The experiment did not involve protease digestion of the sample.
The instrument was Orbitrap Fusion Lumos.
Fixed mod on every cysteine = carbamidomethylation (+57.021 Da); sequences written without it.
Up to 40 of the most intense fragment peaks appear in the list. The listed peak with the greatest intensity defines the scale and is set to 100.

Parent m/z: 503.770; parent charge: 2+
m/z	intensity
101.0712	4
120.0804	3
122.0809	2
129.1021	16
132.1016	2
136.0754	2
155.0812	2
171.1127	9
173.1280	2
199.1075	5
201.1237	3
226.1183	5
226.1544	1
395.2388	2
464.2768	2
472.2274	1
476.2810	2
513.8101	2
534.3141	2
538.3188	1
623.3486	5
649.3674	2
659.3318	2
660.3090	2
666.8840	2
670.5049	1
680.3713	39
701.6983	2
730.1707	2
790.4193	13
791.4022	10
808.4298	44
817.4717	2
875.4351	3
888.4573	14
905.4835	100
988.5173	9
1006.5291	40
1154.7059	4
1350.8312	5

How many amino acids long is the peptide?
Peptide length = 9 residues.

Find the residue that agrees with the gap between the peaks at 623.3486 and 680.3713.
The residue mass of glycine (G) is 57.0215, which matches the gap of 57.0227.

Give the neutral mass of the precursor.
The expression (m/z − 1.00728) × 2 evaluates to 1005.525 Da.

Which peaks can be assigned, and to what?
imm Q 101.0712
imm F 120.0804
y1 132.1016
a2 171.1127
b2 199.1075
internal PQ 226.1183
y4 476.2810
y5 623.3486
y6 680.3713
y7-H2O 790.4193
y7-NH3 791.4022
y7 808.4298
b8 875.4351
y8-NH3 888.4573
y8 905.4835
precursor 1006.5291

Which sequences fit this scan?
TPQGFRSTL
ID confidence: 99%

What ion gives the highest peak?
At m/z 905.4835 the ion is y8, which denotes the last 8 residues (PQGFRSTL), charge 1+.